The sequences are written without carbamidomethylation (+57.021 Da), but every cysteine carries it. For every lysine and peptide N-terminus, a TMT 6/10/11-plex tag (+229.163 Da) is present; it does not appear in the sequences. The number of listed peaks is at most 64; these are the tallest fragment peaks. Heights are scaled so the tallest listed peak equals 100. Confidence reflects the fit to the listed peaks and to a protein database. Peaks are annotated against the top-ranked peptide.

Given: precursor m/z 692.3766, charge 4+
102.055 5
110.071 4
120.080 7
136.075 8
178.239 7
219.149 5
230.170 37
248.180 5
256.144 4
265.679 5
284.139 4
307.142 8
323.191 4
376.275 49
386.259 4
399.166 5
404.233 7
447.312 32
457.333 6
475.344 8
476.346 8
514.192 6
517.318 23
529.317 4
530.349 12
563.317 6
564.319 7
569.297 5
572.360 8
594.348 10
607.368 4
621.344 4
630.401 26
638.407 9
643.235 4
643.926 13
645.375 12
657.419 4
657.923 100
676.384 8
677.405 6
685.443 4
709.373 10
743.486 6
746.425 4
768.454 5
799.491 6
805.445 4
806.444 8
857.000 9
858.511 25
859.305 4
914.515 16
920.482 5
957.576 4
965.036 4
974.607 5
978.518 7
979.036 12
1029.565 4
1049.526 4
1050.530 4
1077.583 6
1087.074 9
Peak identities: y1 +K at 376.275, y2 +A at 447.312, y3 +M(+15.99) at 594.348, y4 +D at 709.373, b2 +SS at 404.233, b3 +I at 517.318, b4 +L at 630.401, b5 +L at 743.486, b6 +D at 858.511, b7 +V at 957.576, b8^2 +K at 657.923, b10^2 +PW at 799.491, b11^2 +D at 857.000, b12^2 +D at 914.515, b13^2 +E at 979.036, b14^2 +T at 1029.565, b15^2 +D at 1087.074, y3-64 at 530.349, y4-64 at 645.375, y5-64 at 746.425, internal PW-28 at 256.144, internal PW at 284.139, internal PWD at 399.166, internal VK at 457.333, internal PWDD at 514.192, internal DVK at 572.360, internal PWDDE at 643.235, internal LDVK at 685.443, immonium E at 102.055, tag ion at 230.170
Proposed peptides:
* SSILLDVKPWDDETDM(+15.99)AK	firm
Theoretical neutral mass: 2765.4766 Da | Error: +0.3 ppm | Matched intensity: 70% | Bond coverage: 15 of 17 | Organism: Felis catus | Measured neutral mass: 2765.477 Da

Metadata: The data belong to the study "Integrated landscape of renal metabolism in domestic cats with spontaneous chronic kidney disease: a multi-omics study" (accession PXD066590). In terms of species, the sample is from Felis catus. The protease used was trypsin. Note that the instrument was Orbitrap Fusion Lumos.